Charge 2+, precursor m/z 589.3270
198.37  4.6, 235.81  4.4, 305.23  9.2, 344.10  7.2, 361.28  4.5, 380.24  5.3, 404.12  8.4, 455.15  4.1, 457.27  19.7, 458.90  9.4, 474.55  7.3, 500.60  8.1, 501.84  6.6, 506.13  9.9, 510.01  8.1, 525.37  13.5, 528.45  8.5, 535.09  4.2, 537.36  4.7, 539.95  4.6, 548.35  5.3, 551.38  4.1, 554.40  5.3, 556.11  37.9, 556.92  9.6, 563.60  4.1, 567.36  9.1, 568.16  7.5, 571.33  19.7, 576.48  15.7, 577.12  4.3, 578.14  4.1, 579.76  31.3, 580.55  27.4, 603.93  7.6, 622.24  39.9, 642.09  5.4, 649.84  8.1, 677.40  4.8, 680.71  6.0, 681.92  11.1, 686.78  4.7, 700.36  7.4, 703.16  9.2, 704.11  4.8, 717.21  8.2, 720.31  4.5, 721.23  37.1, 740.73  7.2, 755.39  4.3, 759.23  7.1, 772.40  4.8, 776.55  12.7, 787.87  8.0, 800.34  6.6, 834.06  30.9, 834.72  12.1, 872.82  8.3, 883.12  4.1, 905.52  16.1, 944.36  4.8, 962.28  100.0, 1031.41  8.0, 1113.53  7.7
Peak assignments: {"305.23": "y3", "535.09": "y5", "622.24": "y6", "721.23": "y7", "361.28": "y7(2+)", "834.06": "y8", "905.52": "y9", "962.28": "y10", "344.10": "b4", "457.27": "b5", "556.11": "b6", "1031.41": "b11", "944.36": "y10-H2O", "556.92": "b6+i"}
Interpretation: SKGALVSTETGK (confidence 99%)
Mods: none
Chemical formula: C49H88N14O19
Share of listed intensity explained: 45%
Bonds covered: 8 of 11
Organism: Trichococcus patagoniensis
Neutral mass: 1176.639 Da
Stretches of unproven order: S1-K2, T8-E9, T10-G11

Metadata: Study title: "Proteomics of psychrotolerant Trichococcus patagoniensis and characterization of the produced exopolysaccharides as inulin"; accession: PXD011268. Organism of origin: Trichococcus patagoniensis. Cells lysed by French press; 40 µg protein run briefly on SDS gel, Coomassie stained, reduced and carbamidomethylated, cut into 4 slices, in-gel trypsin digestion; nanoLC–LTQ-Orbitrap XL MS/MS. The sample: strain: DSM 18806T; material: cells; treatment: growth at 0 °C; extract: French press lysate, in-gel tryptic digest; fraction: gel slice b. The proteins underwent trypsin digestion. Fragmentation: CID. MS2 resolution: low (0.5 m/z tolerance).